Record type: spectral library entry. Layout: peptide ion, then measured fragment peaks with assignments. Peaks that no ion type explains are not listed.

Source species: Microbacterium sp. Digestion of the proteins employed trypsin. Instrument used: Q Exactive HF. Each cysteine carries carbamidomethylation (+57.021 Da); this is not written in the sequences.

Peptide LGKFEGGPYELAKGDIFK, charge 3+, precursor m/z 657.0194
136.076 : 14 (immonium Y)
147.113 : 64 (y1)
157.134 : 14 (LA-CO internal)
171.114 : 9 (b2)
185.129 : 12 (LA internal)
186.124 : 100 (GK internal)
244.092 : 12 (EGG internal)
249.124 : 12 (FE-CO internal)
277.118 : 11 (FE internal)
294.182 : 39 (y2)
299.208 : 10 (b3)
407.268 : 25 (y3)
446.276 : 26 (b4)
579.316 : 22 (y5)
689.363 : 14 (b7)
707.412 : 11 (y6)
778.443 : 47 (y7)
891.518 : 24 (y8)
1020.569 : 11 (y9)
1078.525 : 11 (b10)
1183.647 : 11 (y10)
1280.665 : 10 (y11)
Chance of being right: 99%

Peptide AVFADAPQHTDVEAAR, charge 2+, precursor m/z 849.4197
120.081 : 64 (immonium F)
143.117 : 11 (a2)
171.113 : 30 (b2)
175.119 : 25 (y1)
318.181 : 30 (b3)
334.141 : 27 (FAD internal)
504.244 : 7 (b5)
545.305 : 22 (y5)
660.334 : 7 (y6)
761.377 : 12 (y7)
898.433 : 9 (y8)
1123.549 : 100 (y10)
1194.587 : 10 (y11)
1309.603 : 19 (y12)
1380.647 : 10 (y13)
Chance of being right: 99%

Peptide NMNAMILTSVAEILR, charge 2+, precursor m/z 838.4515
143.118 : 6 (VA-CO internal)
171.113 : 6 (VA internal)
175.119 : 21 (y1)
186.087 : 12 (NA internal)
218.096 : 25 (a2)
229.066 : 5 (b2-NH3)
246.090 : 55 (b2)
317.129 : 22 (MNA internal)
343.109 : 6 (b3-NH3)
360.133 : 28 (b3)
401.289 : 4 (y3)
414.146 : 7 (b4-NH3)
431.171 : 48 (b4)
530.332 : 5 (y4)
545.188 : 5 (b5-NH3)
562.210 : 8 (b5)
601.370 : 7 (y5)
700.439 : 6 (y6)
787.462 : 28 (y7)
888.515 : 65 (y8)
1001.599 : 100 (y9)
1114.682 : 58 (y10)
1228.689 : 5 (y11-NH3)
1245.729 : 46 (y11)
1316.773 : 18 (y12)
1430.797 : 25 (y13)
Chance of being right: 99%